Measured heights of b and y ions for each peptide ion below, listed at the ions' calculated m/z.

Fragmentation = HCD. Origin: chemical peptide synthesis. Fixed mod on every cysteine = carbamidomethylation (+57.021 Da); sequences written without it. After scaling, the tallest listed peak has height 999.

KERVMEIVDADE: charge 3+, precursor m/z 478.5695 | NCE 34
148.060  999 [y1];
258.145  55 [b2];
263.087  192 [y2];
322.681  15 [b5^2];
334.124  5 [y3];
387.202  203 [b6^2];
414.246  24 [b3];
443.744  391 [b7^2];
493.279  139 [b8^2];
513.314  50 [b4];
550.792  352 [b9^2];
586.311  45 [b10^2];
643.824  41 [b11^2];
644.355  48 [b5];
773.397  192 [b6];
886.482  128 [b7];
985.550  22 [b8];
1100.577  14 [b9]

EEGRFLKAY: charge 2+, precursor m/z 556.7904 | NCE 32
182.081  552 [y1];
253.118  440 [y2];
259.092  42 [b2];
381.213  136 [y3];
427.748  133 [y7^2];
430.735  74 [b7^2];
466.253  999 [b8^2];
472.215  74 [b4];
492.269  55 [y8^2];
619.283  96 [b5];
732.367  429 [b6];
854.488  127 [y7];
860.462  771 [b7];
931.500  145 [b8];
983.531  38 [y8]

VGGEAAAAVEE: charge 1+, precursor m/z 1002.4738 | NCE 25
214.119  32 [b3];
277.103  44 [y2];
343.161  71 [b4];
376.171  36 [y3];
414.198  99 [b5];
447.209  20 [y4];
485.235  245 [b6];
518.246  64 [y5];
556.273  416 [b7];
589.283  55 [y6];
627.310  999 [b8];
660.320  23 [y7];
726.378  490 [b9];
846.384  9 [y9];
855.421  160 [b10];
903.405  4 [y10]

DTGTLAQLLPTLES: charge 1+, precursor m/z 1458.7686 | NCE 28
217.082  14 [b2];
235.092  16 [y2];
348.177  27 [y3];
375.151  62 [b4];
488.235  101 [b5];
546.277  749 [y5];
559.272  202 [b6];
659.361  349 [y6];
687.331  296 [b7];
800.415  999 [b8];
900.504  38 [y8];
913.499  641 [b9];
971.541  13 [y9];
1010.552  18 [b10];
1111.599  39 [b11];
1224.683  27 [b12];
1242.694  8 [y12];
1353.726  17 [b13]

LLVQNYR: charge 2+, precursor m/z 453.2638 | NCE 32
175.119  112 [y1];
227.175  316 [b2];
290.646  16 [y4^2];
326.244  11 [b3];
338.182  34 [y2];
340.180  31 [y5^2];
396.722  5 [y6^2];
452.225  199 [y3];
580.284  502 [y4];
679.352  999 [y5];
731.409  3 [b6];
792.436  198 [y6]

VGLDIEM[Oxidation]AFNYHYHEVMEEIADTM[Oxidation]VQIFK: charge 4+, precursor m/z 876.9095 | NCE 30
147.113  284 [y1];
157.097  301 [b2];
270.181  92 [b3];
294.181  534 [y2];
385.208  502 [b4];
407.265  269 [y3];
441.741  247 [y7^2];
498.292  107 [b5];
535.324  96 [y4];
634.392  99 [y5];
775.338  170 [b19^3];
781.428  73 [y6];
882.475  413 [y7];
997.502  685 [y8];
1068.539  999 [y9];
1135.854  86 [y28^3];
1162.504  624 [b19^2];
1181.623  415 [y10]

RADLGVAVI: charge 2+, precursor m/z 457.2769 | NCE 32
132.102  183 [y1];
231.170  93 [y2];
257.143  7 [b5^2];
306.677  35 [b6^2];
342.195  18 [b7^2];
343.172  44 [b3];
456.257  14 [b4];
513.278  249 [b5];
612.346  495 [b6];
683.383  999 [b7];
782.452  208 [b8]

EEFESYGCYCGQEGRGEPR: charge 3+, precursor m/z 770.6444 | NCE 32
175.119  68 [y1];
259.092  244 [b2];
272.172  379 [y2];
406.161  56 [b3];
458.236  27 [y4];
493.244  44 [y9^2];
573.259  83 [y10^2];
654.791  135 [y11^2];
671.358  54 [y6];
734.806  156 [y12^2];
763.317  980 [y13^2];
844.849  617 [y14^2];
888.365  999 [y15^2];
952.886  418 [y16^2];
1026.420  367 [y17^2]